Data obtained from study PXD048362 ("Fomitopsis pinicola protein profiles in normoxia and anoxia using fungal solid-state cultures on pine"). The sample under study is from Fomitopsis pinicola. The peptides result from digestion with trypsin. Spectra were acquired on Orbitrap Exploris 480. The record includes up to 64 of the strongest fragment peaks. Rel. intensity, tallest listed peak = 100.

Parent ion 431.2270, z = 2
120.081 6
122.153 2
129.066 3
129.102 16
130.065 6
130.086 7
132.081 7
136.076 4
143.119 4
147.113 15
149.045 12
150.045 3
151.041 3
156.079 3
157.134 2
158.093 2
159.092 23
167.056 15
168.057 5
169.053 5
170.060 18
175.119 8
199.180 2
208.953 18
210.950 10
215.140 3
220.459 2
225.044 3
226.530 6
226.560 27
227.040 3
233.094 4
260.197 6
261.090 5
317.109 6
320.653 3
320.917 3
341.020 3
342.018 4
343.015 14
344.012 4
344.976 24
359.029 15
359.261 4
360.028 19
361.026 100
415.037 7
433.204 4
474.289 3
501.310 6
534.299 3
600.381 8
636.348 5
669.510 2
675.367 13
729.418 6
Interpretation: WSNDVLK
Probability correct: 90%
Modified residues: none | Molecular formula: C39H60N10O12 | Mass error: +0.3 ppm | Backbone bonds with an ion: 5 of 6 | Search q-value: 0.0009 | Neutral mass: 860.439 Da
Fragment annotation: y1-H2O (129.102); y1-NH3 (130.086); y1 (147.113); immonium W (159.092); y2 (260.197); y3 (359.261); y4 (474.289); y6 (675.367)